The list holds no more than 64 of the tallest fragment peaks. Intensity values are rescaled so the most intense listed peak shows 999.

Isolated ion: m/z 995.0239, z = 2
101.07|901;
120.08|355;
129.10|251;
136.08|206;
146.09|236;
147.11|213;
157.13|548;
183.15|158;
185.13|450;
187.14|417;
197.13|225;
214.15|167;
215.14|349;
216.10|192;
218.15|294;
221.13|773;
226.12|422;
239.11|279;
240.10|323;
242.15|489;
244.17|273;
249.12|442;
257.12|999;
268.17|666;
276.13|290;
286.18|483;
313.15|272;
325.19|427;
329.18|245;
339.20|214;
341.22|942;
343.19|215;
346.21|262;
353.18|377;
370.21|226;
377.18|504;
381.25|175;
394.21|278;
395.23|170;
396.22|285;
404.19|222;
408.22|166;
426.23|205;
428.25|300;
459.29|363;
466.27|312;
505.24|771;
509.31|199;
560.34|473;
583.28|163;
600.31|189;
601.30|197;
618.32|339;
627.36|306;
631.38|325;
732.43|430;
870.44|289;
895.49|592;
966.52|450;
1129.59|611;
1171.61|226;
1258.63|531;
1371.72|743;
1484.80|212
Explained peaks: 147.11 y1 +K; 218.15 y2 +A; 346.21 y3 +Q; 459.29 y4 +L; 560.34 y5 +T; 631.38 y6 +A; 732.43 y7 +T; 895.49 y8 +Y; 966.52 y9 +A; 1129.59 y10 +Y; 1258.63 y11 +E; 1371.72 y12 +L; 1484.80 y13 +I; 249.12 b2 +TF; 377.18 b3 +Q; 505.24 b4 +Q; 618.32 b5 +I; 129.10 y1-H2O; 329.18 y3-NH3; 600.31 b5-H2O; 221.13 a2; 187.14 int TL-CO; 197.13 int TL-H2O; 214.15 int QI-CO; 215.14 int TL; 242.15 int QI; 257.12 int QQ; 268.17 int ATL-H2O; 276.13 int FQ; 286.18 int ATL; 370.21 int QQI; 404.19 int FQQ; 101.07 immonium Q; 120.08 immonium F; 136.08 immonium Y
ID: TFQQILEYAYTATLQAK
Conf.: 99%
Modified residues: none
Molecular formula: C92H141N21O28
Theoretical neutral mass: 1988.0255 Da
Mass error: +3.9 ppm
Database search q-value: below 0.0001
Neutral mass: 1988.033 Da

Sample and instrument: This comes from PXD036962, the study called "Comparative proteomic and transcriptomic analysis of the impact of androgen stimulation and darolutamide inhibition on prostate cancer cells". The sample analysed here came from Homo sapiens. Sample details: strain: VCaP; material: prostate cancer cell line. Protease for the digest: trypsin. Acquisition details: instrument Q Exactive Plus, fragmentation HCD.